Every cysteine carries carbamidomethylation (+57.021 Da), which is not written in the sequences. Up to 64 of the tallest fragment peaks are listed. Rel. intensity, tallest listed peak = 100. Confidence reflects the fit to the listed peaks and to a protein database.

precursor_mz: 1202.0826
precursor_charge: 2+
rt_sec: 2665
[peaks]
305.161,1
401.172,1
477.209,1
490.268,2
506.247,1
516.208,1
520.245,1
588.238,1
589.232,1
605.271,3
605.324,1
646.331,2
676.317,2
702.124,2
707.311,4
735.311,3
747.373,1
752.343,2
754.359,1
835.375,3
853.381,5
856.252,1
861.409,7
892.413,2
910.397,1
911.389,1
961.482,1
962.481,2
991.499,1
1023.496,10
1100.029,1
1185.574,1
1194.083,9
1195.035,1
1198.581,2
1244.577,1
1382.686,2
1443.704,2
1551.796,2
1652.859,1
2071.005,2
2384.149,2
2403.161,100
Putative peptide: GFQSNAFTGLGYSLVNAGEESVR
Match probability: 99%
Mods: none
Theoretical neutral mass: 2402.1503 Da
Share of listed intensity explained: 77%
Taxon: Caulobacter vibrioides
Observed mass: 2402.151 Da
Order not fixed by the main ion series: G1-F2, S4-A6, G11-L14, G18-E19, E20-R23
Peak labels: 490.268 = y4, 676.317 = y6, 747.373 = y7, 861.409 = y8, 2071.005 = y20, 1100.029 = y21²⁺, 605.271 = b6, 752.343 = b7, 853.381 = b8, 910.397 = b9, 1023.496 = b10, 1443.704 = b14, 588.238 = b6-NH3, 735.311 = b7-NH3, 835.375 = b8-H2O, 305.161 = a3, 2403.161 = precursor, 477.209 = internal FQSN

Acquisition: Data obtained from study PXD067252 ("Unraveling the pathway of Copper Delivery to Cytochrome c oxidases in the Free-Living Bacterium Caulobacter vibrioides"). Sample species: Caulobacter vibrioides NA1000. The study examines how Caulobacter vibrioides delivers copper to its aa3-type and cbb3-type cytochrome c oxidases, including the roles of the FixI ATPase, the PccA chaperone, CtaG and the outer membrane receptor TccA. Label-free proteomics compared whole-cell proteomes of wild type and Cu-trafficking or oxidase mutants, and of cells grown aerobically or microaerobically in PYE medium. Sample details: strain: NA1000; material: whole cells. Digestion enzyme: trypsin. Note that the instrument was timsTOF Pro.